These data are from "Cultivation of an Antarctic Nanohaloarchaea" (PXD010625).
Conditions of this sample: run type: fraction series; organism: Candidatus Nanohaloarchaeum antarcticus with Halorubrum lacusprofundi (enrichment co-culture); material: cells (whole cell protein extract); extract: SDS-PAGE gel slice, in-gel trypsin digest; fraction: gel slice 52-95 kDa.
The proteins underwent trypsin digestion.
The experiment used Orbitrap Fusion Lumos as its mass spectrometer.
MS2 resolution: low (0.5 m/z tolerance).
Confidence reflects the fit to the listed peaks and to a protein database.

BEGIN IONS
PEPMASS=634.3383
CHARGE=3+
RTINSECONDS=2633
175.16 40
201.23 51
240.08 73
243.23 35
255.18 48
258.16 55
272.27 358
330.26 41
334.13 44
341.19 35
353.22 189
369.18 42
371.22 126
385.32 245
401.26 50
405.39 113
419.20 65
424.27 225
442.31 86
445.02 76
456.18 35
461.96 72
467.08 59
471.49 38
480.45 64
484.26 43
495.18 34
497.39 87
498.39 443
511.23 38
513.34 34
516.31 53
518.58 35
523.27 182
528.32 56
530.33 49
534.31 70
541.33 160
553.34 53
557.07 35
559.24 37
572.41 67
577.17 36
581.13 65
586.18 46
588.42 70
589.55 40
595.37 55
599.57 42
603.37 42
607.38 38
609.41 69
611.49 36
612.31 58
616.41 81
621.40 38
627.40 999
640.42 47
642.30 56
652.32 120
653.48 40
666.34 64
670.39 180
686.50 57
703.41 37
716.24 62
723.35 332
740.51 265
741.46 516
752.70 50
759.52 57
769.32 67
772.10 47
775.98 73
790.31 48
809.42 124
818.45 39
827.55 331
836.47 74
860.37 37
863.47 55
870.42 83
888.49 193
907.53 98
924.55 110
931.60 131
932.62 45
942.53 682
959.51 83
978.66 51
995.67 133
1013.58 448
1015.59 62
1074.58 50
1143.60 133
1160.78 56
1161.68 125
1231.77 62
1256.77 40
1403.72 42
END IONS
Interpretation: EQLAVEAFADSLELIPR
Confidence: 99%
Next best: nothing close
Calculated monoisotopic mass: 1899.9942 Da
Share of listed intensity explained: 66%
Bond coverage: 15 of 16
Peak labels:
- y1 +R, 175.16
- y2 +P, 272.27
- y3 +I, 385.32
- y4 +L, 498.39
- y5 +E, 627.40
- y6 +L, 740.51
- y7 +S, 827.55
- y8 +D, 942.53
- y9 +A, 1013.58
- y10 +F, 1160.78
- y11 +A, 1231.77
- y11(2+), 616.41
- b2 +EQ, 258.16
- b3 +L, 371.22
- b4 +A, 442.31
- b5 +V, 541.33
- b6 +E, 670.39
- b7 +A, 741.46
- b8 +F, 888.49
- b9 +A, 959.51
- b10 +D, 1074.58
- b11 +S, 1161.68
- b13 +LE, 1403.72
- y2-NH3, 255.18
- y5-H2O, 609.41
- y8-H2O, 924.55
- b3-H2O, 353.22
- b4-H2O, 424.27
- b5-H2O, 523.27
- b6-H2O, 652.32
- b7-H2O, 723.35
- b8-H2O, 870.42
- b11-H2O or y10-NH3, 1143.60
- b6-H2O iso1, 653.48